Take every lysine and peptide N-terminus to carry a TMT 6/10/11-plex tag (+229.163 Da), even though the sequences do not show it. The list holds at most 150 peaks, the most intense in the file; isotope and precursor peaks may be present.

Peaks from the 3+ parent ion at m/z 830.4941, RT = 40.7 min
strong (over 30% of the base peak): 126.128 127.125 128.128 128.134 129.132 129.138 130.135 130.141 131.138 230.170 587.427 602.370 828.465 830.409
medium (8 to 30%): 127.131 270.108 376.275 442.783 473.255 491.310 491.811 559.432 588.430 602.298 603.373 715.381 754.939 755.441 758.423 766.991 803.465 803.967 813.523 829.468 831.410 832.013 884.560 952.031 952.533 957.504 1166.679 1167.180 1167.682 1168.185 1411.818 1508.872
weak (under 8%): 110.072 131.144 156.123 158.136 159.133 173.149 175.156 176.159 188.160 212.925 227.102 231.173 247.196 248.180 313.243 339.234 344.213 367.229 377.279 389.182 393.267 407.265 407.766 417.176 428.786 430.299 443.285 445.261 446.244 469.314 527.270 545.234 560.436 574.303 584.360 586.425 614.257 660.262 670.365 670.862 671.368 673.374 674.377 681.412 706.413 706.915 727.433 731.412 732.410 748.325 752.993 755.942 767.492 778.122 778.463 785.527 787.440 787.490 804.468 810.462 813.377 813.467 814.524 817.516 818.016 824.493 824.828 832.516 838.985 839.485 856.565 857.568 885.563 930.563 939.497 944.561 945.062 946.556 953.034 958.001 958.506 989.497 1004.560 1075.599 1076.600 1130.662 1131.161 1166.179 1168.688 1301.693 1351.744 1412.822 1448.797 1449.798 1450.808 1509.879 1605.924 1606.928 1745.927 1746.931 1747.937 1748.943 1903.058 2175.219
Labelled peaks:
230.170  tag ion
130.141  reporter ion
129.138  reporter ion
130.135  reporter ion
587.427  b1+
128.134  reporter ion
127.125  reporter ion
602.370  y3+
128.128  reporter ion
131.138  reporter ion
828.465  y5+
129.132  reporter ion
126.128  reporter ion
803.465  y10++
803.967  y10++ M+1
884.560  b4+
376.275  y1+
491.310  b5++
127.131  reporter ion
754.939  y9++
559.432  a1+
588.430  b1+ M+1
952.031  y13++
829.468  y5+ M+1
442.783  b4++
813.523  b3+
952.533  y13++ M+1
755.441  y9++ M+1
766.991  b8++
603.373  y3+ M+1
957.504  y6+
1411.818  y8+
1508.872  y9+
491.811  b5++ M+1
944.561  b11++
778.463  int(PPPKE)
856.565  a4+
407.265  b3++
885.563  b4+ M+1
804.468  y10++ M+2
945.062  b11++ M+1
1412.822  y8+ M+1
1605.924  y10+
767.492  b8++ M+1
1509.879  y9+ M+1
706.413  y8++
953.034  y13++ M+2
814.524  b3+ M+1
231.173  tag ion M+1
1606.928  y10+ M+1
939.497  y6-H2O+
584.360  y3-H2O+
443.285  b4++ M+1
958.506  y6+ M+1
681.412  int(PPKE)
1903.058  y13+
839.485  y11++ M+1
560.436  a1+ M+1
755.942  y9++ M+2
706.915  y8++ M+1
824.493  parent-H2O+++
838.985  y11++
785.527  a3+
227.102  int(PE)
131.144  reporter ion
824.828  parent-H2O+++ M+1
857.568  a4+ M+1
731.412  y4+
407.766  b3++ M+1
377.279  y1+ M+1
810.462  y5-H2O+
Peptide matches:
1. KPEAPPPKEPEPEK (99%)
Elemental formula: C103[13C]16H193N21[15N]4O31; Mass error: -4.3 ppm; Intensity explained: 67%; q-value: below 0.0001; Species: Equus caballus; Observed mass: 2488.460 Da; Order taken from the database: P2-E3, P7-K8, P12-E13

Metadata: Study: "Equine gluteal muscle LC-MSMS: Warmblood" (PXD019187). The specimen is from Equus caballus. Snap-frozen gluteal muscle in RIPA buffer; FASP trypsin digest; C18 desalting; TMT10 labelling, pooled; OFFGEL fractionation into 12 fractions; EASY-nLC 1200 C18 nano-LC; Q Exactive HF-X, top 20 HCD. Experimental condition: strain: Warmblood; material: gluteus medius muscle; mixed groups: myofibrillar myopathy and control horses in one TMT10 set; extract: RIPA buffer protein extract, tryptic peptides. Digestion protease: trypsin.